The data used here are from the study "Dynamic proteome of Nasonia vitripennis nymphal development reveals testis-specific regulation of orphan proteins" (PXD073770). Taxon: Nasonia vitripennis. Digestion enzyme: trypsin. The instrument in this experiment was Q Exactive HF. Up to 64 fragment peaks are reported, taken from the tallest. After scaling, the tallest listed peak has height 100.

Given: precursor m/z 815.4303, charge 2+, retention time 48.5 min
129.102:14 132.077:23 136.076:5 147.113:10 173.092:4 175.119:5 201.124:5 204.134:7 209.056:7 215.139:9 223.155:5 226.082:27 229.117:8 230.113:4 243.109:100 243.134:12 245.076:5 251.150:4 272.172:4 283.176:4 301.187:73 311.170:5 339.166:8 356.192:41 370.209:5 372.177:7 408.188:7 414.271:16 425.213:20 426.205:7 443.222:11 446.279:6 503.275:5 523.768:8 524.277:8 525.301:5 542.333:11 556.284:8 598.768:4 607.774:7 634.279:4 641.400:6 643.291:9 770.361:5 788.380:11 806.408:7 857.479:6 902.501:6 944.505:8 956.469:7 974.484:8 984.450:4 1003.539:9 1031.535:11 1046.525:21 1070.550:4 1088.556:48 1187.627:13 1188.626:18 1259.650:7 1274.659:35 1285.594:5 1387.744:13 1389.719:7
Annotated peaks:
mz,ion
147.113,y1 +K
204.134,y2 +G
301.187,y3 +P
414.271,y4 +L
542.333,y5 +Q
641.400,y6 +V
857.479,y8 +SE
944.505,y9 +S
1031.535,y10 +S
1088.556,y11 +G
1187.627,y12 +V
1274.659,y13 +S
1387.744,y14 +I
243.109,b2 +NQ
356.192,b3 +I
443.222,b4 +S
129.102,y1-H2O
283.176,y3-H2O
525.301,y5-NH3
1070.550,y11-H2O
226.082,b2-NH3
339.166,b3-NH3
425.213,b4-H2O
524.277,b5-H2O
201.124,internal-IS
229.117,internal-EV
1188.626,y12 M+1
Hits:
#1 NQISVGSSSEVQLPGK, 0.90
Mods: none
Elemental formula: C68H116N20O26
Calculated mass: 1628.8370 Da
Explained intensity: 67%
Cleavages seen: 13 of 15
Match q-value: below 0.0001
Measured neutral mass: 1628.846 Da